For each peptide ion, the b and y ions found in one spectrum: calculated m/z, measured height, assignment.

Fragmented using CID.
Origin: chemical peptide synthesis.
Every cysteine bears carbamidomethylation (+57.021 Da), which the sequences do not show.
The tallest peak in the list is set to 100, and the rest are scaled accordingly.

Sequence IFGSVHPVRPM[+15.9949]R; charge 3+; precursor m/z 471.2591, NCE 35
175.12/1 [y1]
261.16/100 [b2]
288.16/1 [y4²⁺]
318.18/10 [b3]
321.17/1 [b6²⁺]
322.15/1 [y2]
337.69/1 [y5²⁺]
386.22/45 [y6²⁺]
405.21/9 [b4]
419.21/2 [y3]
419.23/2 [b8²⁺]
454.75/51 [y7²⁺]
497.29/3 [b9²⁺]
504.28/54 [b5]
504.28/54 [y8²⁺]
545.81/3 [b10²⁺]
547.80/49 [y9²⁺]
619.33/3 [b11²⁺]
641.34/32 [b6]
738.39/1 [b7]
771.43/1 [y6]
837.46/1 [b8]

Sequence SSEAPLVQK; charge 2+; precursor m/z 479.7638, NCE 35
147.11/12 [y1]
175.07/17 [b2]
244.17/1 [y4²⁺]
275.17/14 [y2]
292.69/11 [y5²⁺]
304.11/12 [b3]
328.21/1 [y6²⁺]
374.24/7 [y3]
375.15/36 [b4]
392.73/23 [y7²⁺]
436.25/9 [y8²⁺]
487.32/3 [y4]
584.38/100 [y5]
585.29/30 [b6]
655.41/54 [y6]
684.36/20 [b7]
784.46/45 [y7]
812.41/28 [b8]
871.49/1 [y8]

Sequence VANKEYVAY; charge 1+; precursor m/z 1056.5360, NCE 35
352.19/1 [y3]
413.25/6 [b4]
515.25/1 [y4]
542.29/15 [b5]
644.29/1 [y5]
705.36/40 [b6]
772.39/4 [y6]
804.43/100 [b7]
875.46/98 [b8]
886.43/5 [y7]
957.47/1 [y8]

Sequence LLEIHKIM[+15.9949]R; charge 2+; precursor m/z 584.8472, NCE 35
175.12/4 [y1]
227.18/29 [b2]
282.17/1 [y4²⁺]
322.15/11 [y2]
350.70/13 [y5²⁺]
356.22/48 [b3]
367.73/1 [b6²⁺]
407.24/30 [y6²⁺]
424.27/1 [b7²⁺]
435.24/36 [y3]
469.30/13 [b4]
471.76/74 [y7²⁺]
528.31/41 [y8²⁺]
563.33/71 [y4]
606.36/27 [b5]
700.39/100 [y5]
734.46/27 [b6]
813.48/33 [y6]
847.54/12 [b7]
942.52/31 [y7]
994.58/10 [b8]
1055.60/1 [y8]

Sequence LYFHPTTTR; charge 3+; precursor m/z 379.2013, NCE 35
175.12/1 [y1]
189.11/1 [y3²⁺]
277.15/14 [b2]
281.14/1 [b4²⁺]
288.16/8 [y5²⁺]
329.67/1 [b5²⁺]
356.69/4 [y6²⁺]
424.22/1 [b3]
430.22/100 [y7²⁺]
430.72/100 [b7²⁺]
478.26/1 [y4]
481.24/1 [b8²⁺]
511.76/52 [y8²⁺]
561.28/2 [b4]
575.31/14 [y5]
658.33/1 [b5]
712.37/1 [y6]
859.44/1 [y7]
860.43/1 [b7]

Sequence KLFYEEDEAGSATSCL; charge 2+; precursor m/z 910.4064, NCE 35
292.13/37 [y2]
379.16/40 [y3]
389.25/14 [b3]
480.21/42 [y4]
551.25/34 [y5]
552.32/34 [b4]
563.26/1 [b9²⁺]
591.77/3 [b10²⁺]
635.29/8 [b11²⁺]
638.28/24 [y6]
670.80/3 [b12²⁺]
681.36/30 [b5]
695.30/90 [y7]
721.33/22 [b13²⁺]
764.84/26 [b14²⁺]
766.34/71 [y8]
810.40/44 [b6]
844.86/100 [b15²⁺]
895.38/23 [y9]

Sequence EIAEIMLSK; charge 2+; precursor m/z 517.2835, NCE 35
147.11/2 [y1]
234.14/15 [y2]
243.13/10 [b2]
296.18/16 [y5²⁺]
314.17/7 [b3]
347.23/20 [y3]
396.22/23 [y7²⁺]
443.21/2 [b4]
452.76/5 [y8²⁺]
478.27/70 [y4]
556.30/3 [b5]
591.35/100 [y5]
687.34/5 [b6]
720.40/21 [y6]
791.43/34 [y7]
800.42/3 [b7]
887.45/7 [b8]
904.52/3 [y8]

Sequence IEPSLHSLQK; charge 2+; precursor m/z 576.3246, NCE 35
243.13/5 [b2]
275.17/1 [y2]
339.18/1 [b6²⁺]
340.19/1 [b3]
363.22/1 [y6²⁺]
388.26/1 [y3]
406.73/1 [y7²⁺]
427.22/1 [b4]
439.24/1 [b8²⁺]
455.26/100 [y8²⁺]
475.29/2 [y4]
503.27/1 [b9²⁺]
519.78/2 [y9²⁺]
540.30/2 [b5]
612.35/3 [y5]
677.36/2 [b6]
725.43/2 [y6]
764.39/1 [b7]
812.46/1 [y7]
877.48/1 [b8]
909.52/24 [y8]
1005.54/4 [b9]
1038.56/1 [y9]

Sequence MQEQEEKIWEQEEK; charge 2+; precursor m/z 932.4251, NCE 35
260.11/1 [b2]
276.16/3 [y2]
389.15/8 [b3]
405.20/6 [y3]
452.20/1 [b7²⁺]
481.23/3 [y7²⁺]
517.21/10 [b4]
533.26/21 [y4]
545.28/1 [y8²⁺]
601.78/1 [b9²⁺]
646.25/10 [b5]
662.30/28 [y5]
666.30/1 [b10²⁺]
674.33/2 [y10²⁺]
730.33/8 [b11²⁺]
738.35/6 [y11²⁺]
775.29/15 [b6]
794.85/4 [b12²⁺]
802.88/26 [y12²⁺]
848.38/100 [y6]
859.37/6 [b13²⁺]
866.90/13 [y13²⁺]
903.39/10 [b7]
961.46/43 [y7]
1016.47/45 [b8]
1089.56/43 [y8]
1202.55/28 [b9]
1218.60/33 [y9]
1331.59/29 [b10]
1347.64/21 [y10]
1459.65/12 [b11]
1475.70/10 [y11]
1588.69/16 [b12]
1604.74/11 [y12]
1717.74/7 [b13]

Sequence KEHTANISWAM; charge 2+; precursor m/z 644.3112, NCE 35
221.10/3 [y2]
258.14/5 [b2]
284.15/3 [b5²⁺]
341.17/1 [b6²⁺]
395.20/6 [b3]
407.17/5 [y3]
441.23/4 [b8²⁺]
494.21/10 [y4]
496.25/4 [b4]
534.27/26 [b9²⁺]
567.29/21 [b5]
569.79/100 [b10²⁺]
580.26/14 [y10²⁺]
607.29/3 [y5]
681.33/4 [b6]
721.33/3 [y6]
792.37/3 [y7]
794.42/22 [b7]
881.45/14 [b8]
893.42/6 [y8]
1030.48/3 [y9]
1067.53/15 [b9]
1138.56/5 [b10]
1159.52/2 [y10]

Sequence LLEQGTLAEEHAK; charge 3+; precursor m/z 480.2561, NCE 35
147.11/1 [y1]
178.11/1 [y3²⁺]
218.15/1 [y2]
227.18/16 [b2]
307.15/1 [y5²⁺]
342.67/2 [y6²⁺]
355.21/1 [y3]
356.22/2 [b3]
399.21/4 [y7²⁺]
484.25/1 [y4]
484.28/1 [b4]
541.30/1 [b5]
542.28/9 [y10²⁺]
606.80/100 [y11²⁺]
611.31/4 [b11²⁺]
613.29/6 [y5]
642.35/2 [b6]
646.83/4 [b12²⁺]
663.34/35 [y12²⁺]
684.33/6 [y6]
755.43/2 [b7]
797.42/2 [y7]
826.47/1 [b8]
898.46/1 [y8]
955.48/2 [y9]
955.51/2 [b9]
1083.54/1 [y10]
1084.55/1 [b10]

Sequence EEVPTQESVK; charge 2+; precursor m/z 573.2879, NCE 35
246.18/1 [y2]
259.09/7 [b2]
333.21/2 [y3]
346.18/1 [y6²⁺]
358.16/7 [b3]
394.71/100 [y7²⁺]
444.25/13 [y8²⁺]
455.21/1 [b4]
462.26/6 [y4]
508.77/1 [y9²⁺]
556.26/1 [b5]
590.31/3 [y5]
684.32/1 [b6]
691.36/3 [y6]
788.41/76 [y7]
813.36/1 [b7]
887.48/7 [y8]
900.39/1 [b8]
999.46/1 [b9]
1016.53/1 [y9]

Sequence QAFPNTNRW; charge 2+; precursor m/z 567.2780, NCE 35
200.10/3 [b2]
205.10/2 [y1]
347.17/13 [b3]
361.20/2 [y2]
394.20/54 [y6²⁺]
444.22/1 [b4]
465.23/3 [b8²⁺]
467.73/15 [y7²⁺]
475.24/5 [y3]
503.25/1 [y8²⁺]
558.27/100 [b5]
576.29/3 [y4]
659.31/1 [b6]
690.33/2 [y5]
773.36/1 [b7]
787.38/28 [y6]
929.46/1 [b8]
934.45/6 [y7]
1005.49/1 [y8]

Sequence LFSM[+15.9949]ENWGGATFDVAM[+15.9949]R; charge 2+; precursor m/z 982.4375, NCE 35
322.15/3 [y2]
348.19/1 [b3]
393.19/14 [y3]
492.23/11 [y9²⁺]
492.26/11 [y4]
495.23/1 [b4]
520.75/1 [y10²⁺]
607.29/24 [y5]
613.78/1 [y11²⁺]
624.27/4 [b5]
670.81/1 [y12²⁺]
735.33/2 [y13²⁺]
738.31/7 [b6]
754.36/23 [y6]
808.85/5 [y14²⁺]
852.36/33 [y15²⁺]
855.40/47 [y7]
924.39/24 [b7]
925.90/7 [y16²⁺]
926.44/16 [y8]
983.46/1 [y9]
1038.43/3 [b9]
1040.48/100 [y10]
1109.47/16 [b10]
1210.52/7 [b11]
1226.56/36 [y11]
1340.61/26 [y12]
1357.59/7 [b12]
1469.65/10 [y13]
1472.62/12 [b13]
1571.68/11 [b14]
1616.68/1 [y14]
1642.72/4 [b15]
1703.72/2 [y15]
1789.76/5 [b16]
1850.78/1 [y16]